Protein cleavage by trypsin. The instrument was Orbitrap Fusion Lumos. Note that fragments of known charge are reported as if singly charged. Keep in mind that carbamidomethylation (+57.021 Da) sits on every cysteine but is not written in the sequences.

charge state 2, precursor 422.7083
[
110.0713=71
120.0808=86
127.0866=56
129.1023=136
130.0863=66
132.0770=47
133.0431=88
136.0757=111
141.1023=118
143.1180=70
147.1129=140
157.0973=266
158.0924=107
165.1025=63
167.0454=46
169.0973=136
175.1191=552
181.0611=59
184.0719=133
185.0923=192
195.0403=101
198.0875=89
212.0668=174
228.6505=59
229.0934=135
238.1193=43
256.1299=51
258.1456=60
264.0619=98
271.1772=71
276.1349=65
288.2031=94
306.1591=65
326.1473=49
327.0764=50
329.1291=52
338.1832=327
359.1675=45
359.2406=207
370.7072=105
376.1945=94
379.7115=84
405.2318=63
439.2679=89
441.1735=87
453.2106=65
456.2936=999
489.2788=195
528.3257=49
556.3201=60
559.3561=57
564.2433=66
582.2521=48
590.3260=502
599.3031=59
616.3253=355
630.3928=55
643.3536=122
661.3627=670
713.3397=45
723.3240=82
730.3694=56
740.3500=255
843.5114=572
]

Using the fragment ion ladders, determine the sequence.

The precursor sits at m/z 422.7083 with charge 2+, so the neutral mass is 843.402 Da.

y ions in order from the C-terminus, measured from water plus a proton (19.018):
y1 175.1191: +156.1013 = R
y2 288.2031: +113.0840 = L/I
y3 359.2406: +71.0375 = A
y4 456.2936: +97.0530 = P
y5 616.3253: +160.0317 = C(+57.02)
y6 730.3694: +114.0441 = N
Subtract the last y ion from the whole peptide (MH+): 114.04 = N

The matched peptide is NNCPALR, calculated mass 843.402 Da. The steps do not tell L from I, so the letters chosen there are not shown by the ladders.

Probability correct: 99%
Annotated peaks: 175.12 y1 | 288.20 y2 | 359.24 y3 | 456.29 y4 | 228.65 y4++ | 616.33 y5 | 730.37 y6 | 229.09 b2 | 158.09 y1-NH3 | 271.18 y2-NH3 | 439.27 y4-NH3 | 599.30 y5-NH3 | 713.34 y6-NH3 | 212.07 b2-NH3 | 329.13 internal-CPA | 133.04 imm(C(cam))